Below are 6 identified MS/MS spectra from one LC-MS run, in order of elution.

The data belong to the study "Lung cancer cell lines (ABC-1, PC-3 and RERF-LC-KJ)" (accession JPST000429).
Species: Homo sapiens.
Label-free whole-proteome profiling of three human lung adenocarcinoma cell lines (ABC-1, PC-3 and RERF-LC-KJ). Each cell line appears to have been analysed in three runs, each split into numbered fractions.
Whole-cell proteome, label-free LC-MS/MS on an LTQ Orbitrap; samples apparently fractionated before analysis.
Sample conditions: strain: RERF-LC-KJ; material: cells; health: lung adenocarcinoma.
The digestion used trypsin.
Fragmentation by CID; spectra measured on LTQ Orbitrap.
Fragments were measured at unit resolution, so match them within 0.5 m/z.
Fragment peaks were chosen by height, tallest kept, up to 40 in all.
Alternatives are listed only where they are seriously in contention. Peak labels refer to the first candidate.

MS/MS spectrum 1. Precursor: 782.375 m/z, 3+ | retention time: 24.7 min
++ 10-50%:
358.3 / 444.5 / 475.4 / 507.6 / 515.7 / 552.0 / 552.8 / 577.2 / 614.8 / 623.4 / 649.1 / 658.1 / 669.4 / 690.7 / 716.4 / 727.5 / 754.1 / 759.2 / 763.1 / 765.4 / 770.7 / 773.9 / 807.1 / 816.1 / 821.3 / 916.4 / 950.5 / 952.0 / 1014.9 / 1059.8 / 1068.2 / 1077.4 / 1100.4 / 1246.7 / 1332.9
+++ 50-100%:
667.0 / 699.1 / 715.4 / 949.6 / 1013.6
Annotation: 444.5 is y4 | 715.4 is y6 +PC[+71.0371] | 358.3 is y6²⁺ | 916.4 is y8 +SN | 1013.6 is y9 +P | 507.6 is y9²⁺ | 1100.4 is y10 +S | 699.1 is y14²⁺ | 763.1 is y15²⁺ +Q | 821.3 is b8 | 949.6 is b9 +Q | 475.4 is b9²⁺ | 623.4 is b13²⁺ | 1332.9 is b14 +S | 667.0 is b14²⁺ | 759.2 is b16²⁺ +PS | 816.1 is b17²⁺ +N | 754.1 is y15-H2O²⁺ | 658.1 is b14-H2O²⁺ | 807.1 is b17-H2O²⁺ | 614.8 is b13-H2O²⁺ or b13-NH3²⁺ | 950.5 is b9+i
Assignment: TPGHQNSVQPGAASPSNPC[+71.0371]PATR [90%]

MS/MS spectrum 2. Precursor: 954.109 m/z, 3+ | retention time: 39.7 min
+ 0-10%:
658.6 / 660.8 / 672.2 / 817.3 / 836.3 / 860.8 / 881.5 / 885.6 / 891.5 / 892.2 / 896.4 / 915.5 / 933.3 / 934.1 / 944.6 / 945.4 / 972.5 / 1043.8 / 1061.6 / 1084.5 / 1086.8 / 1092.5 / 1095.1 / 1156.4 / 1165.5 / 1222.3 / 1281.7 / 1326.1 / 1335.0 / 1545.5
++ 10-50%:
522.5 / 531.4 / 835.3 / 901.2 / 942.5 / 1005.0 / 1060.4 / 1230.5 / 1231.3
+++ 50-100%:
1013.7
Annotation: 531.4 is y5 | 885.6 is y8 +PQE | 942.5 is y9 +G | 522.5 is y10²⁺ +T | 658.6 is y13²⁺ +SGQ | 901.2 is y18²⁺ | 1013.7 is y21²⁺ +PGA | 1095.1 is y22²⁺ +Y | 1230.5 is y24²⁺ +PC[+71.0371] | 672.2 is b6 | 835.3 is b7 +Y | 1060.4 is b10 +PGA | 1165.5 is b23²⁺ | 817.3 is b7-H2O or b16²⁺ | 1335.0 is b27-H2O²⁺ or b27-NH3²⁺ | 836.3 is b7+i
Assignment: VTEAPC[+71.0371]YPGAPSTEASGQTGPQEPTSAR [90%]

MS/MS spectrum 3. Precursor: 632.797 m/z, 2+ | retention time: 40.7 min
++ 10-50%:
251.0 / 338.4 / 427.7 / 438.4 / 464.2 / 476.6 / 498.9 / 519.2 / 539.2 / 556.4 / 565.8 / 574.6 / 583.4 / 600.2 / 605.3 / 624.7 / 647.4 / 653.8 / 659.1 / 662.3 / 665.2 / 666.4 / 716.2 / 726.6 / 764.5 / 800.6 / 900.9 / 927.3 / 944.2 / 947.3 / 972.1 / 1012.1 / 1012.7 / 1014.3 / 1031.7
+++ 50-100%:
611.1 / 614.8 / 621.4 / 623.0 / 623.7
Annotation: 665.2 is y6 | 764.5 is y7 +V | 927.3 is y8 +Y | 464.2 is y8²⁺ | 1014.3 is y9 +S | 251.0 is b2 +SY | 600.2 is b5 +SYV | 944.2 is b8 +C[+71.0371]GI | 666.4 is y6+i
Assignment: SYSYVC[+71.0371]GISSK [90%]

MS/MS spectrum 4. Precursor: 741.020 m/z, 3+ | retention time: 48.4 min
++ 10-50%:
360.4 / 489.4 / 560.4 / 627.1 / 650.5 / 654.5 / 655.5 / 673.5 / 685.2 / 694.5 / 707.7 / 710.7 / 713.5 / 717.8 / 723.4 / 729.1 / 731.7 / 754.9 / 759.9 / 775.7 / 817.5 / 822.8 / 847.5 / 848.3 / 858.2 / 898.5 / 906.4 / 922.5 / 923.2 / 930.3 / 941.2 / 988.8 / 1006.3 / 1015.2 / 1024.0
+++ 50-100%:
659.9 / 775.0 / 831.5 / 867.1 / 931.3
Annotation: 360.4 is y3 +GQR | 489.4 is y4 +E | 560.4 is y5 +A | 673.5 is y6 +L | 754.9 is y13²⁺ | 848.3 is y15²⁺ +SV | 898.5 is y16²⁺ +T | 713.5 is b7 | 710.7 is b13²⁺ | 775.0 is b14²⁺ +E | 831.5 is b15²⁺ +L | 867.1 is b16²⁺ +A | 931.3 is b17²⁺ +E | 1024.0 is b19²⁺ +GQ | 655.5 is y6-H2O | 822.8 is b15-H2O²⁺ | 858.2 is b16-H2O²⁺ | 922.5 is b17-H2O²⁺ | 1015.2 is b19-H2O²⁺
Assignment: QPTVTSVC[+71.0371]SETSQELAEGQR [90%]

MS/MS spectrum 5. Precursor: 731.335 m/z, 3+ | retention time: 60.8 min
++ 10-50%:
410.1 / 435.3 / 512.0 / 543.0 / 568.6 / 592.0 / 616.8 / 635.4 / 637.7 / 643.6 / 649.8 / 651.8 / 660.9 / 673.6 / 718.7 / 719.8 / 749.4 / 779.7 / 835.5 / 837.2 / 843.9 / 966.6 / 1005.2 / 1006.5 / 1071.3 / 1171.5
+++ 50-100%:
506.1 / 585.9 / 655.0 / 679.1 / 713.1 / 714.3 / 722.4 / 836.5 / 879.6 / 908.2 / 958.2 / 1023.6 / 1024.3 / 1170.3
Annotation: 435.3 is y3 +C[+71.0371]NK | 506.1 is y4 +A | 635.4 is y5 +E | 722.4 is y6 +S | 836.5 is y7 +N | 660.9 is y16³⁺ | 585.9 is b10²⁺ | 679.1 is b11²⁺ +W | 779.7 is b13²⁺ +NS | 843.9 is b14²⁺ +E | 879.6 is b15²⁺ +A | 966.6 is b16²⁺ +C[+71.0371] | 1023.6 is b17²⁺ +N
Assignment: VLMAQHFDEVWNSEAC[+71.0371]NK [90%]

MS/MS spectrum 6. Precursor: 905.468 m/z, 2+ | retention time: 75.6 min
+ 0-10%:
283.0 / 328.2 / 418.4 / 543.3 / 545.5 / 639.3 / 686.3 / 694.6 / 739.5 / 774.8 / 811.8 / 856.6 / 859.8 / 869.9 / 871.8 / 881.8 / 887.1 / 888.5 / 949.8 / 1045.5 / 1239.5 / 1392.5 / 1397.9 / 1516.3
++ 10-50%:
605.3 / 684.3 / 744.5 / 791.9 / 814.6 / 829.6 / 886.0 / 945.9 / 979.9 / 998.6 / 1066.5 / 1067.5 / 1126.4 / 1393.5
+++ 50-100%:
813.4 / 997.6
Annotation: 418.4 is y3 +C[+71.0371]PK | 744.5 is y7 | 997.6 is y10 +PGV | 1126.4 is y11 +E | 1239.5 is y12 +L | 684.3 is b5 | 813.4 is b6 +E | 1066.5 is b9 +PGV | 1392.5 is b13 | 543.3 is a4 | 998.6 is y10+i | 1067.5 is b9+i
Assignment: FFYLLEPGVPAGTC[+71.0371]PK [90%]